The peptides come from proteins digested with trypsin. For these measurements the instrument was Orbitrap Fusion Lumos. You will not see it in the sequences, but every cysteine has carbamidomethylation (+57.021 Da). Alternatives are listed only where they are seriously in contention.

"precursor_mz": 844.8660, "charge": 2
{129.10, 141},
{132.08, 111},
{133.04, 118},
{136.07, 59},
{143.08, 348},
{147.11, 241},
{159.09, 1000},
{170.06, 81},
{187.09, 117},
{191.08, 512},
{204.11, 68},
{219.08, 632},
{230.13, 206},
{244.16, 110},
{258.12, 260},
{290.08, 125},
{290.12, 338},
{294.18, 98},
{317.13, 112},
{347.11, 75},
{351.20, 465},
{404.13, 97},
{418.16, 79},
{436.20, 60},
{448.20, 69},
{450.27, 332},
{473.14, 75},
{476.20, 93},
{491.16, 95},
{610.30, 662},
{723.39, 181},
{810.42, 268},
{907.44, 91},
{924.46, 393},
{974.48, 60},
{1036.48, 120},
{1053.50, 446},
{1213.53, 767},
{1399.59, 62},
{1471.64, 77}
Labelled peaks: 147.11 = y1 +K, 294.18 = y2 +F, 351.20 = y3 +G, 450.27 = y4 +V, 610.30 = y5 +C, 723.39 = y6 +I, 810.42 = y7 +S, 924.46 = y8 +N, 1053.50 = y9 +E, 1213.53 = y10 +C, 219.08 = b2 +SM, 290.12 = b3 +A, 476.20 = b4 +W, 129.10 = y1-H2O, 1036.48 = y9-NH3, 191.08 = a2, 448.20 = a4, 230.13 = int(AW-CO), 258.12 = int(AW), 290.08 = int(CE), 317.13 = int(CVG), 347.11 = int(WC), 404.13 = int(CEN), 418.16 = int(AWC), 491.16 = int(CENS), 133.04 = imm(C(cam)), 159.09 = imm(W)
Peptide call: SMAWCENSICVGFK 0.99
Modifications: only the fixed ones
Monoisotopic mass: 1687.7157 Da
Explained intensity: 86%
Bonds covered: 12 of 13
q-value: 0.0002
Neutral mass: 1687.717 Da
Order not fixed by the main ion series: S1-M2